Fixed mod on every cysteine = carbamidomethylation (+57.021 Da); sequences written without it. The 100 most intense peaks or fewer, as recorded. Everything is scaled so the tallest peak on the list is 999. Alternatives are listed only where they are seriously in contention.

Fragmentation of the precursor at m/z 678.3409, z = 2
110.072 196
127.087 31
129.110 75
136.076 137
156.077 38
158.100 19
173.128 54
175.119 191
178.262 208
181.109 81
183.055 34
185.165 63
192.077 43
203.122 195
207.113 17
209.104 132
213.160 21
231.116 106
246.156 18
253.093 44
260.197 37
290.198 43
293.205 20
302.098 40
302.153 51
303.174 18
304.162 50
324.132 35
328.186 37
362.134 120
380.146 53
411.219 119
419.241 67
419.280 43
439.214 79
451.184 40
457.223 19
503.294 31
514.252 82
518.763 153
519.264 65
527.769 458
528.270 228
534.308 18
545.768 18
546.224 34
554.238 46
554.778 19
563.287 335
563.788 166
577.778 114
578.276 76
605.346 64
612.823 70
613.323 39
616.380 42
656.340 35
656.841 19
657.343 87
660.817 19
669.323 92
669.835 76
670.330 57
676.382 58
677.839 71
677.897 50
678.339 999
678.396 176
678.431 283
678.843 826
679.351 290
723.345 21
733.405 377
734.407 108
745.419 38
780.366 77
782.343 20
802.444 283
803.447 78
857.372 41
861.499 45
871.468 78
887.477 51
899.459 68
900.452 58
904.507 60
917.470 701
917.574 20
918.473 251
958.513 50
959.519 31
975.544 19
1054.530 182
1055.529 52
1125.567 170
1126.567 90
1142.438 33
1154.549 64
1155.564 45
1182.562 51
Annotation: 678.34 -> precursor++, 678.84 -> precursor++ 13C, 917.47 -> y8, 527.77 -> y9++, 563.29 -> y10++, 679.35 -> precursor++ 13C2, 802.44 -> y7, 918.47 -> y8 13C, 528.27 -> y9++ 13C, 110.07 -> imm. H, 203.12 -> a2, 175.12 -> y1, 1054.53 -> y9, 1125.57 -> y10, 563.79 -> y10++ 13C, 518.76 -> y9-H2O++, 209.10 -> internal-AH, 411.22 -> a4, 231.12 -> b2, 1126.57 -> y10 13C, 181.11 -> internal-AH-CO, 439.21 -> b4, 803.45 -> y7 13C, 669.84 -> precursor-NH3++, 612.82 -> y11++, 899.46 -> y8-H2O, 519.26 -> y9-H2O++ 13C, 1055.53 -> y9 13C, 302.15 -> b3, 554.24 -> b5, 253.09 -> internal-HN[Deamidated], 616.38 -> y5, 302.10 -> internal-N[Deamidated]GE, 613.32 -> y11++ 13C, 745.42 -> y6, 324.13 -> internal-AHN[Deamidated], 503.29 -> y4, 554.78 -> y10-NH3++
Interpretation: MVAHN[Deamidated]GEINTLR 99%
Mass error: +0.7 ppm
Source protein: Glutamate synthase [NADPH] large chain (gltB, Q2K4B4)
Protein positions: 278-289
Observed mass: 1354.667 Da

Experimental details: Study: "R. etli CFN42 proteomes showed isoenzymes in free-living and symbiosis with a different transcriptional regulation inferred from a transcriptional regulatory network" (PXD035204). The origin of the sample is Rhizobium etli CFN 42. Recorded for this sample: strain: CFN42; material: free-living cells; setting: free-living culture; time: 6 h growth; medium: minimal medium with ammonium chloride and succinate. Proteins were proteolysed with trypsin. Instrument and fragmentation method: LTQ, HCD.